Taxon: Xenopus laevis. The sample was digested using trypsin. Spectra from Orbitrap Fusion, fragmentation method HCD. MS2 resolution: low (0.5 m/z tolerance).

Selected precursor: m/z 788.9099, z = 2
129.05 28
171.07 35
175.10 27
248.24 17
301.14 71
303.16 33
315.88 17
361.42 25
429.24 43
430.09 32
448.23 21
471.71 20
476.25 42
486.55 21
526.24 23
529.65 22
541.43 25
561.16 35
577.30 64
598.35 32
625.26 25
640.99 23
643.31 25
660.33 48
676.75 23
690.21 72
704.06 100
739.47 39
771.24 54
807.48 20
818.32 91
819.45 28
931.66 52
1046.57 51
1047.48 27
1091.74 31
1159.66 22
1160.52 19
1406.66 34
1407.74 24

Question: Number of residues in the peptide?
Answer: The peptide has 16 residues.

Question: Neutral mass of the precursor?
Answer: Evaluating 2 × (m/z − 1.00728) gives 1575.805 Da.

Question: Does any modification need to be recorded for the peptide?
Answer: No, nothing to report.

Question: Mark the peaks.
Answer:
mz,ion
175.10,y1
303.16,y3
818.32,y8
931.66,y9
1046.57,y10
1159.66,y11
660.33,y13^2
1406.66,y14
704.06,y14^2
739.47,y15^2
171.07,b2
1047.48,b11
819.45,y8 iso1
1160.52,y11 iso1
1407.74,y14 iso1

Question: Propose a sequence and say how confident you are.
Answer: VASGCLDINSSVKGAR - 0.99

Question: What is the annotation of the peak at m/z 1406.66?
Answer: m/z 1406.66 represents y14, namely the last 14 residues (SGCLDINSSVKGAR), charge 1+.

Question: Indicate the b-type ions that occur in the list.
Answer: b2 and b11.

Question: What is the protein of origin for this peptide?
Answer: Propionyl-CoA carboxylase beta chain, mitochondrial (pccb.L, Q6P7H8), residues 363 to 378 (shared; other genes: 2).